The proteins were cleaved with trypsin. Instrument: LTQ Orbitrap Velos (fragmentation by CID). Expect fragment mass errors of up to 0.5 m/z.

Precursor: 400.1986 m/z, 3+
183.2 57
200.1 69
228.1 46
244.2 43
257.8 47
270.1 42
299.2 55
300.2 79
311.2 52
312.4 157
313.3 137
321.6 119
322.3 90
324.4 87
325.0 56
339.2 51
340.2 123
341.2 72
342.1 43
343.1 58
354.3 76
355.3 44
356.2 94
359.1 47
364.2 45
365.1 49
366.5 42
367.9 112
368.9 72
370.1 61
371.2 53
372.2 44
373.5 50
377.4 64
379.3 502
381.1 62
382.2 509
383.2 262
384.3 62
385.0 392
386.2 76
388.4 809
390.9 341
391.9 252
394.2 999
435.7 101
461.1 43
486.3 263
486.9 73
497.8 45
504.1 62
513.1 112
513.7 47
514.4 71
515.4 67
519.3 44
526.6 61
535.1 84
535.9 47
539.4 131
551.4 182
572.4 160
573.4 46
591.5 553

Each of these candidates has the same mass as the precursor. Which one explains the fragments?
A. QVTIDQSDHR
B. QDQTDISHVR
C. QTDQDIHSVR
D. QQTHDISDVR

Result: A, QVTIDQSDHR. Matched b and y ions per candidate: 10 for A, 5 for B, 3 for C and 2 for D.

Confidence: 0.99
What each peak is: 228.1 [b2]; 312.4 [y2]; 321.6 [y5++]; 379.3 [y6++]; 394.2 [prec-H2O+++]; 486.3 [y8++]; 513.1 [b9++]; 514.4 [y4]